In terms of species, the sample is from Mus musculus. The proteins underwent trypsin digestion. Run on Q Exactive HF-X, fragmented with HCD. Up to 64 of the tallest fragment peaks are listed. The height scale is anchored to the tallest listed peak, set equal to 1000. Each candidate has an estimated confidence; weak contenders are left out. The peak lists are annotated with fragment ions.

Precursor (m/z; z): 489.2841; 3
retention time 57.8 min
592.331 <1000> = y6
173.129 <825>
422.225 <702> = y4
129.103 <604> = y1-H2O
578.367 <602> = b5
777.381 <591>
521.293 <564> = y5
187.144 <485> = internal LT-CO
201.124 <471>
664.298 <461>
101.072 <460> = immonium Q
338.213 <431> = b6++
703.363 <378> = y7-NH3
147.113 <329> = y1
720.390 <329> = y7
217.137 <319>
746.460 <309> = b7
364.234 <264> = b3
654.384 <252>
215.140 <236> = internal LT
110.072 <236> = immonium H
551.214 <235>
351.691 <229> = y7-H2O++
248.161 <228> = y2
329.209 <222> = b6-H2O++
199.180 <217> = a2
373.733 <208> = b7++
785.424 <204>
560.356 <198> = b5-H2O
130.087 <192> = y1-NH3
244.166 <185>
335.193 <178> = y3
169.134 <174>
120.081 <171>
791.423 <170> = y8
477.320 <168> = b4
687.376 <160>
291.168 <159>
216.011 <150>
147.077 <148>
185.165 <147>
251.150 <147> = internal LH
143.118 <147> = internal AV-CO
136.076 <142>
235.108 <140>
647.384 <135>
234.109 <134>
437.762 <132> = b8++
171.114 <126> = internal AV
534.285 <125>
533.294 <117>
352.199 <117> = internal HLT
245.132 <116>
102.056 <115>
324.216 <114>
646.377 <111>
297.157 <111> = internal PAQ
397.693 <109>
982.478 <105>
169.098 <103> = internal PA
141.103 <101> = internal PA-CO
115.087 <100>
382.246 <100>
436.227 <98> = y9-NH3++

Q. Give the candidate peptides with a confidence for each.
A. ILHLTPAQAVSSTK, probability 0.99

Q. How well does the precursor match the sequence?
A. The theoretical value, m/z 489.2840, yields a relative error of +0.3 ppm.

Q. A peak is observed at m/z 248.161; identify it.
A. The peak at m/z 248.161 belongs to y2, i.e. the last 2 residues (TK), charge 1+.

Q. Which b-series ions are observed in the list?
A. b3, b4, b5, b6, b7 and b8.